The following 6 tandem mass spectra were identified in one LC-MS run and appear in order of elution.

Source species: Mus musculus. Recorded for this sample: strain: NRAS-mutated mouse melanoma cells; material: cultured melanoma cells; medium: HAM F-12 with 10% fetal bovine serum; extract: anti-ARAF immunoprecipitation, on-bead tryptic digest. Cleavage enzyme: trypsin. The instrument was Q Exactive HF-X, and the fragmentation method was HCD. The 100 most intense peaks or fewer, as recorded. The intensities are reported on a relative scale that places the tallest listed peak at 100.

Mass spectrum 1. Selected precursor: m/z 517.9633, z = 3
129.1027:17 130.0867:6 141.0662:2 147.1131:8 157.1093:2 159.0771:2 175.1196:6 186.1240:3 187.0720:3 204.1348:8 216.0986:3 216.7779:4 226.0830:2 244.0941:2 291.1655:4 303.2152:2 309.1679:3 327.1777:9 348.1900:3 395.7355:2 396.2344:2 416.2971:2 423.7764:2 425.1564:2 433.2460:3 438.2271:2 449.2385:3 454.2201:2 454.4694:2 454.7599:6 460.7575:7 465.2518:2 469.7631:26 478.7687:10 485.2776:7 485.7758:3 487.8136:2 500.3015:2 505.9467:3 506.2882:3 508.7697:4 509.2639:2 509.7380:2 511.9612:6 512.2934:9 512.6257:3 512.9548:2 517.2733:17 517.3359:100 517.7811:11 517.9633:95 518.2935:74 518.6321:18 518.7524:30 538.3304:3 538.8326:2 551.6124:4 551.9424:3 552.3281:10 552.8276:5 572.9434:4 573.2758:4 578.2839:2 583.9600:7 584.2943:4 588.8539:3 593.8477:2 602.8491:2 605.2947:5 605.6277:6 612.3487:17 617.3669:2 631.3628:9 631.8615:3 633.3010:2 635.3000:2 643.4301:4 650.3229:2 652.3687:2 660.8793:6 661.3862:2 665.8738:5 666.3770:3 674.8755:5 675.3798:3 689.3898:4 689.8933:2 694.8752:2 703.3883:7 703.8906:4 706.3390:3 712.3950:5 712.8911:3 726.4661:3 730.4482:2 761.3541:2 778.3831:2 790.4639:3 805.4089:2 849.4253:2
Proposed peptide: RHRVVVVAGETGSGK [0.99]
PTMs: none
Protein: ATP-dependent RNA helicase DHX29 (Dhx29, Q6PGC1)
Identified fragments:
147.1131: y1+
204.1348: y2+
291.1655: y3+
348.1900: y4+
449.2385: y5+
578.2839: y6+
635.3000: y7+
706.3390: y8+
805.4089: y9+
423.7764: b7++
487.8136: b9++
552.3281: b10++
602.8491: b11++
631.3628: b12++
674.8755: b13++
703.3883: b14++
129.1027: y1-H2O+
130.0867: y1-NH3+
186.1240: y2-H2O+
689.3898: y14-H2O++
433.2460: b3-NH3+
730.4482: b6-NH3+
593.8477: b11-H2O++
665.8738: b13-H2O++
694.8752: b14-NH3++
511.9612: parent-H2O+++
512.2934: parent-NH3+++
517.9633: parent+++
512.6257: parent-NH3+++ isotope
518.2935: parent+++ isotope
518.6321: parent+++ 2nd isotope
552.8276: b10++ isotope
631.8615: b12++ isotope
666.3770: b13-H2O++ isotope
675.3798: b13++ isotope
689.8933: y14-H2O++ isotope
703.8906: b14++ isotope

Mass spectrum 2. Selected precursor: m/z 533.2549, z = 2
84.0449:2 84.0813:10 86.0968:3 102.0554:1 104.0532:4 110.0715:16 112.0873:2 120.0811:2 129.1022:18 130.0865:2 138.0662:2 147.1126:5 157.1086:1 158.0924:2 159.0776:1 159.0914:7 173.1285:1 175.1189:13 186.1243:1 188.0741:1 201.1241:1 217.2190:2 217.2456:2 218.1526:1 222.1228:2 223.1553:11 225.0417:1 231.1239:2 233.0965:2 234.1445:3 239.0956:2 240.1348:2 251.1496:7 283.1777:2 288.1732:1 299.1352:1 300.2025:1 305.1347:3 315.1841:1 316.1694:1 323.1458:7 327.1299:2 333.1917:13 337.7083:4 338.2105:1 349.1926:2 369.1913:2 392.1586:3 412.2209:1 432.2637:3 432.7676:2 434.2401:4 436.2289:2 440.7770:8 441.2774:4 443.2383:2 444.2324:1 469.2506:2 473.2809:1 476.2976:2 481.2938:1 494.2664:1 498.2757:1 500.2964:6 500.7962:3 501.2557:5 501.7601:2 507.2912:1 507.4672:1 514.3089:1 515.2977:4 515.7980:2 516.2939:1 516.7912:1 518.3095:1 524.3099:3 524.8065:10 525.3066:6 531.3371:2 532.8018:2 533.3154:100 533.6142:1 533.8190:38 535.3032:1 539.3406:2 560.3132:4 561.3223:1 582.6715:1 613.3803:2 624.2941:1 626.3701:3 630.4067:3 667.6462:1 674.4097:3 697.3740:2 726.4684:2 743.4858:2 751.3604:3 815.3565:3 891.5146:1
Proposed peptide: HITEM[Oxidation]GFSK [0.90]
PTMs: oxidation on M5
Protein: Tudor domain-containing protein 3 (Tdrd3, Q91W18)
Identified fragments:
147.1126: y1+
234.1445: y2+
815.3565: y7+
251.1496: b2+
129.1022: y1-H2O+
130.0865: y1-NH3+
751.3604: y7-CH4SO+
223.1553: a2+
501.2557: parent-CH4SO++
84.0449: imm E-H2O
84.0813: imm K-NH3
86.0968: imm L/I
102.0554: imm E
104.0532: imm M
110.0715: imm H
120.0811: imm F
501.7601: parent-CH4SO++ isotope
Looks chimeric with: NAHLVSLRR/2 at m/z 533.32, with y1+ 175.1189, b3+ 323.1458, b4+ 436.2289, y4+ 531.3371, y5+ 630.4067, y6+ 743.4858, b8+ 891.5146

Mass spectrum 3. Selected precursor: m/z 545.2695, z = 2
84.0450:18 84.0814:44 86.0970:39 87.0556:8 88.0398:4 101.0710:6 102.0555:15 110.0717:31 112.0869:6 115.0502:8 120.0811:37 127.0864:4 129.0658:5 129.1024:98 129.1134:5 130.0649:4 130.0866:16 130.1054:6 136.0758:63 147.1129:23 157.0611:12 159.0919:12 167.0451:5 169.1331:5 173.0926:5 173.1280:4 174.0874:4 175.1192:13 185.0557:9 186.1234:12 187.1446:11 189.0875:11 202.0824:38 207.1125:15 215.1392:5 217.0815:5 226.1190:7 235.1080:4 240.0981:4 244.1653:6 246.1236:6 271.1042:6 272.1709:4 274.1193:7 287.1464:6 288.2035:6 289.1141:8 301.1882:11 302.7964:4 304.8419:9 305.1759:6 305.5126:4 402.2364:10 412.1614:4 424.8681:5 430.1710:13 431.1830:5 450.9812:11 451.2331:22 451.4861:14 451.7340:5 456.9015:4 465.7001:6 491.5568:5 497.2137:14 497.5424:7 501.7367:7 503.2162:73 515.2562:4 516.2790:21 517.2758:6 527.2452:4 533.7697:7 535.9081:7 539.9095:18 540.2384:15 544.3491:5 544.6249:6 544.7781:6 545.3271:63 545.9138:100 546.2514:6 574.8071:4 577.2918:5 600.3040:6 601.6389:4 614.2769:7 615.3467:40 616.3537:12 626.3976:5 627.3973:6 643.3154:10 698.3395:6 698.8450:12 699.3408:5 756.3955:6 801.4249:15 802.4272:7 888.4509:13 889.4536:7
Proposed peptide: SNSWVNTGPK [0.99]
PTMs: none
Protein: Dedicator of cytokinesis protein 7 (Dock7, Q8R1A4)
Identified fragments:
147.1129: y1+
244.1653: y2+
301.1882: y3+
402.2364: y4+
516.2790: y5+
615.3467: y6+
801.4249: y7+
888.4509: y8+
202.0824: b2+
289.1141: b3+
129.1024: y1-H2O+
130.0866: y1-NH3+
185.0557: b2-NH3+
271.1042: b3-H2O+
174.0874: a2+
84.0814: imm K-NH3
87.0556: imm N
159.0919: imm W
616.3537: y6+ isotope
802.4272: y7+ isotope
889.4536: y8+ isotope

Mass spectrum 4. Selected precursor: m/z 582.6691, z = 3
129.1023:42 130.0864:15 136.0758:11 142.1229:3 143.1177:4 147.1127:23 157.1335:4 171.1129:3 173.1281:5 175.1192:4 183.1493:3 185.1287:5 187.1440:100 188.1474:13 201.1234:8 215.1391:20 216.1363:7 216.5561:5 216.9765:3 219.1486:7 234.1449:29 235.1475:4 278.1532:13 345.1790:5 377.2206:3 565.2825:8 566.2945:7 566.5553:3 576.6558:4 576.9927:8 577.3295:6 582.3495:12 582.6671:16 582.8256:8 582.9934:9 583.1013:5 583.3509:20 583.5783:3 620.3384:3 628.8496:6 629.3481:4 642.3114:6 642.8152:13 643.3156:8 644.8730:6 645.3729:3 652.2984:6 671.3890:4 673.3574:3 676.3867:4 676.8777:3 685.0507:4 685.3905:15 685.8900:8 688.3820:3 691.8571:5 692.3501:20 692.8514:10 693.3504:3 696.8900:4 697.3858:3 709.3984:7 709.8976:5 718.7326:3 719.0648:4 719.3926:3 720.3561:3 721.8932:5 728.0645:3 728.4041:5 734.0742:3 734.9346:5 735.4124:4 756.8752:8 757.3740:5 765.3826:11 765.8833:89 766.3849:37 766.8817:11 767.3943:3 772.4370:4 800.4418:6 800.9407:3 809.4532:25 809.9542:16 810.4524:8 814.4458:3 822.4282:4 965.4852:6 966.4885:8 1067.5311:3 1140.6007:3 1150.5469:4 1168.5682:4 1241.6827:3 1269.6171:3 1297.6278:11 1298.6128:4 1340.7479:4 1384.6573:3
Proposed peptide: KSLESINSRLQLVMK [0.99]
PTMs: none
Protein: Large ribosomal subunit protein eL30 (Rpl30, P62889)
Identified fragments:
147.1127: y1+
278.1532: y2+
377.2206: y3+
644.8730: y11++
709.3984: y12++
809.4532: y14++
216.1363: b2+
628.8496: b11++
685.3905: b12++
734.9346: b13++
800.4418: b14++
129.1023: y1-H2O+
130.0864: y1-NH3+
620.3384: b11-NH3++
676.3867: b12-H2O++
676.8777: b12-NH3++
576.6558: parent-H2O+++
576.9927: parent-NH3+++
582.6671: parent+++
577.3295: parent-NH3+++ isotope
629.3481: b11++ isotope
645.3729: y11++ isotope
685.8900: b12++ isotope
709.8976: y12++ isotope
800.9407: b14++ isotope
809.9542: y14++ isotope
810.4524: y14++ 2nd isotope

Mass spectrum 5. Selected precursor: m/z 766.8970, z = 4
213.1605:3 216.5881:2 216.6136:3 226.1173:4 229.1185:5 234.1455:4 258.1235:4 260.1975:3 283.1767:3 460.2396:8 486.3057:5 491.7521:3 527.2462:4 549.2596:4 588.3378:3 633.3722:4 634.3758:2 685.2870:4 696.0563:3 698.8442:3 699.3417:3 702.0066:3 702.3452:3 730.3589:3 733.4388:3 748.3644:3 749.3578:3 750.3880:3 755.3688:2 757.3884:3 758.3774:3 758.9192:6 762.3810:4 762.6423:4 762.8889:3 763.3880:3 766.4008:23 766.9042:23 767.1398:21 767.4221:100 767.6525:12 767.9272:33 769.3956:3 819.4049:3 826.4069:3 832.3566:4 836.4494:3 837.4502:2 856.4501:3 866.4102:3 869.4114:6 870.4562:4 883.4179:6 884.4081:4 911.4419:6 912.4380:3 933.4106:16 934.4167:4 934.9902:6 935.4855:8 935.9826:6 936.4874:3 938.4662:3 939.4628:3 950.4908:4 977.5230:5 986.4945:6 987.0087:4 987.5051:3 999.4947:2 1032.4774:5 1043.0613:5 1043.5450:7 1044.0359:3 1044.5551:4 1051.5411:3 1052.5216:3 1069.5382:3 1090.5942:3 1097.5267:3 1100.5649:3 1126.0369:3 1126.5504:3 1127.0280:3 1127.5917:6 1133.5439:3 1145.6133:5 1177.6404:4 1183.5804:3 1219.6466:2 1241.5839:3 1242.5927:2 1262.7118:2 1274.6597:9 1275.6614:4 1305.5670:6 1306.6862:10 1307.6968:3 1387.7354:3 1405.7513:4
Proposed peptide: DRKPLQEDDVAEIQHAEEFLIKPESK [0.99]
PTMs: none
Protein: H/ACA ribonucleoprotein complex subunit DKC1 (Dkc1, Q9ESX5)
Identified fragments:
234.1455: y2+
460.2396: y4+
588.3378: y5+
1090.5942: y9+
1219.6466: y10+
934.9902: y16++
491.7521: b8++
1097.5267: b9+
549.2596: b9++
698.8442: b12++
755.3688: b13++
819.4049: b14++
1052.5216: b18++
702.0066: b18+++
1126.0369: b19++
826.4069: b21+++
769.3956: y13-H2O++
762.3810: parent-H2O++++
762.6423: parent-NH3++++
699.3417: b12++ isotope
702.3452: b18+++ isotope
762.8889: parent-NH3++++ isotope
935.4855: y16++ isotope
935.9826: y16++ 2nd isotope
936.4874: y16++ 3rd isotope
Looks chimeric with: KVESLQEEIAFLK/2 at m/z 767.43, with y2+ 260.1975, b10+ 1127.5917, y10+ 1177.6404, b11+ 1274.6597, y11+ 1306.6862, y12+ 1405.7513

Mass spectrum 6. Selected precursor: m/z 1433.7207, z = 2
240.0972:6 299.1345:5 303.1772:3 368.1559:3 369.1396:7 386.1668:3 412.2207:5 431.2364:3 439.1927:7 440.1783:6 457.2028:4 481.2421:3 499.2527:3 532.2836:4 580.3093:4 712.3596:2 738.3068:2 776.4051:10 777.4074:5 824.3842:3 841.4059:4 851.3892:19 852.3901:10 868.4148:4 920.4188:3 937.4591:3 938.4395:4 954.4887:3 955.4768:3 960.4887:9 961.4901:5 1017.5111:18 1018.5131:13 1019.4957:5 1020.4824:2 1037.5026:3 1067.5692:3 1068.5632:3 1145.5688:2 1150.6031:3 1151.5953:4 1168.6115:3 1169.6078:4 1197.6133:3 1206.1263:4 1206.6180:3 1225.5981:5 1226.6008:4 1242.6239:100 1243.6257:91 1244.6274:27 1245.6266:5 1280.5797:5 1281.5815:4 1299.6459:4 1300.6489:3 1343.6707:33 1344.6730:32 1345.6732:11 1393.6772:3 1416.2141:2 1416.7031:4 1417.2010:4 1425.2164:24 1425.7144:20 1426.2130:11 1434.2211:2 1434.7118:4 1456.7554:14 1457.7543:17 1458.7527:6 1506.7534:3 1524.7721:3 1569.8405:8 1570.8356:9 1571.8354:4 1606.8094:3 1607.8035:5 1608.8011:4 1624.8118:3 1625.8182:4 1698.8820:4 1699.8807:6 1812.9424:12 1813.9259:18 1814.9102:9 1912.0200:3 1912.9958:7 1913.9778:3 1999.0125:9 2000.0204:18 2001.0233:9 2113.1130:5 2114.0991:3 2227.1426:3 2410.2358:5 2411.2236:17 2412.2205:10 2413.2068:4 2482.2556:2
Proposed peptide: QQEAPSNLSVNELLTPQGPSPFTQQR [0.99]
PTMs: none
Protein: Serine/threonine-protein kinase A-Raf (Araf, P04627)
Identified fragments:
303.1772: y2+
431.2364: y3+
532.2836: y4+
776.4051: y6+
960.4887: y8+
1017.5111: y9+
1145.5688: y10+
1242.6239: y11+
1343.6707: y12+
1456.7554: y13+
1569.8405: y14+
1698.8820: y15+
1999.0125: y18+
2410.2358: y22+
386.1668: b3+
457.2028: b4+
868.4148: b8+
1624.8118: b15+
1225.5981: y11-NH3+
240.0972: b2-NH3+
368.1559: b3-H2O+
369.1396: b3-NH3+
439.1927: b4-H2O+
440.1783: b4-NH3+
738.3068: b7-NH3+
851.3892: b8-NH3+
1280.5797: b12-NH3+
1506.7534: b14-NH3+
1606.8094: b15-H2O+
1607.8035: b15-NH3+
1425.2164: parent-NH3++
299.1345: int. PSN
412.2207: int. PSNL
499.2527: int. PSNLS
777.4074: y6+ isotope
852.3901: b8-NH3+ isotope
961.4901: y8+ isotope
1018.5131: y9+ isotope
1226.6008: y11-NH3+ isotope
1243.6257: y11+ isotope
1244.6274: y11+ 2nd isotope
1245.6266: y11+ 3rd isotope
1281.5815: b12-NH3+ isotope
1344.6730: y12+ isotope
1345.6732: y12+ 2nd isotope
1425.7144: parent-NH3++ isotope
1426.2130: parent-NH3++ 2nd isotope
1457.7543: y13+ isotope
1458.7527: y13+ 2nd isotope
1570.8356: y14+ isotope
1571.8354: y14+ 2nd isotope
1608.8011: b15-NH3+ isotope
1625.8182: b15+ isotope
1699.8807: y15+ isotope
2000.0204: y18+ isotope
2001.0233: y18+ 2nd isotope